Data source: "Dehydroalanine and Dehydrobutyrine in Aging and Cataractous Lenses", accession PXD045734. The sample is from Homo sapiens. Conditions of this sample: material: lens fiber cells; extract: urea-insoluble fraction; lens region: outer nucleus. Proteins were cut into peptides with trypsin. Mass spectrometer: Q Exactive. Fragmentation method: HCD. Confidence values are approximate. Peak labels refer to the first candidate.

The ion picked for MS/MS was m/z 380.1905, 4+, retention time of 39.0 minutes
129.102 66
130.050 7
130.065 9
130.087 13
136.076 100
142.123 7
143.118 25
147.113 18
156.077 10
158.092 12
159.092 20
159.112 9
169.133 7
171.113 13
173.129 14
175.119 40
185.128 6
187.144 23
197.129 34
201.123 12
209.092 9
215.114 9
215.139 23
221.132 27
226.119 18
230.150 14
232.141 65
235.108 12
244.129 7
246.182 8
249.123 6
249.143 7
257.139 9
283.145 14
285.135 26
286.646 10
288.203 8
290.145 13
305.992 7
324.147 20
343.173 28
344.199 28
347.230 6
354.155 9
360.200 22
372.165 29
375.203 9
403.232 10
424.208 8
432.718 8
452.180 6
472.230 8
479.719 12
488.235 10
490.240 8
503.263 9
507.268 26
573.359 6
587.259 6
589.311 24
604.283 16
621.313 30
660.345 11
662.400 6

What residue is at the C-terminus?
Arginine, R.

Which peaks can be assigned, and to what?
136.076: immonium Y; 158.092: y1-NH3; 175.119: y1; 187.144: a2; 197.129: b2-H2O; 215.114: y2-NH3; 215.139: b2; 232.141: y2; 244.129: internal-DK; 249.123: internal-TF; 343.173: y3-NH3; 344.199: b3-H2O; 360.200: y3; 375.203: y6++; 424.208: y7-NH3++; 432.718: y7++; 488.235: y8-H2O++; 490.240: y4-NH3; 507.268: y4; 604.283: y5-NH3; 621.313: y5

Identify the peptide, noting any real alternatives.
ITFYEDKNFQGR (99%)